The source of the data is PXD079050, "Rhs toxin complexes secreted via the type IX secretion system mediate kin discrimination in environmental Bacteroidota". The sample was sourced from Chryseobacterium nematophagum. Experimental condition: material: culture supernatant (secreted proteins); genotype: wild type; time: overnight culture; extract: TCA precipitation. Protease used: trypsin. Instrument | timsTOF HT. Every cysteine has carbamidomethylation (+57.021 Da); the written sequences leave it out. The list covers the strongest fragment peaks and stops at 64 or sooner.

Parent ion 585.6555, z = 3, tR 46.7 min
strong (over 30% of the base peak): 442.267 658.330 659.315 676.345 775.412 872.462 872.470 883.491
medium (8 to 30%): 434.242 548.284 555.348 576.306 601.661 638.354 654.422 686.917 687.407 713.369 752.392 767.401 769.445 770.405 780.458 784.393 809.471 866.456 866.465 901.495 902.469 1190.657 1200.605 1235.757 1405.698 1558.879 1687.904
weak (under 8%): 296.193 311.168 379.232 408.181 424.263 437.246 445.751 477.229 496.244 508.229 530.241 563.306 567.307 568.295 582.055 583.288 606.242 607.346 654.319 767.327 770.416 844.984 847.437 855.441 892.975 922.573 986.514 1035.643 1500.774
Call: LSLQIVDNPVQNGMVK [almost certain, 99%]
Mods: none | Formula: C76H131N21O24S | Calculated monoisotopic mass: 1753.9397 Da | Intensity explained: 48% | Backbone bonds with an ion: 9 of 15 | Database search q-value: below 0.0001 | Observed mass: 1753.945 Da | Order taken from the database: L1-Q4, G13-K16
Ions assigned: 296.193 b3-18; 424.263 b4-18; 434.242 y4; 442.267 b4; 548.284 y5; 555.348 b5; 654.422 b6; 659.315 y6-17; 676.345 y6; 769.445 b7; 775.412 y7; 855.441 y8-17; 866.465 b8-17; 872.462 y8; 883.491 b8; 986.514 y9; 1190.657 b11-17; 1200.605 y11